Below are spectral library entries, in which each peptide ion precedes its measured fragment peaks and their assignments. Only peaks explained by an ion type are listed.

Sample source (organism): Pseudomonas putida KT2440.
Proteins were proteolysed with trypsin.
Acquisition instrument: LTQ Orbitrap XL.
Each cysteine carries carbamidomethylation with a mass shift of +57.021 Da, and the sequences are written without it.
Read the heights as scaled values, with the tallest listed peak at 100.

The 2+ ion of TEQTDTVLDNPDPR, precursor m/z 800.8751
175.119  1 y1
203.103  9 a2
231.098  8 b2
272.171  100 y2
359.155  8 b3
598.298  12 y5
713.326  4 y6
826.401  17 y7
925.477  3 y8
1026.536  11 y9
1141.557  10 y10
1242.603  12 y11
Confidence: 99%

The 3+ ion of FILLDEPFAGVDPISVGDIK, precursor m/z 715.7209
233.164  44 a2
260.196  27 y2
261.159  33 b2
272.123  6 GVD internal
343.162  7 AGVD internal
374.243  17 b3
414.745  25 y8^2
432.247  15 y4
472.255  8 y9^2
531.312  8 y5
569.292  15 PISVGD internal
587.281  13 PFAGVD internal
618.346  63 y6
828.480  100 y8
943.510  52 y9
975.510  3 b8
1099.598  19 y11
1103.567  3 b10
Confidence: 99%

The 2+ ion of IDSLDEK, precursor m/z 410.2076
84.081  7 imm(K-NH3)
86.097  100 imm(L/I)
129.102  28 y1-H2O
130.086  1 y1-NH3
147.112  9 y1
201.123  10 a2
229.118  7 b2
258.145  5 y2-H2O
276.155  10 y2
391.181  4 y3
591.297  12 y5
706.322  16 y6
Confidence: 99%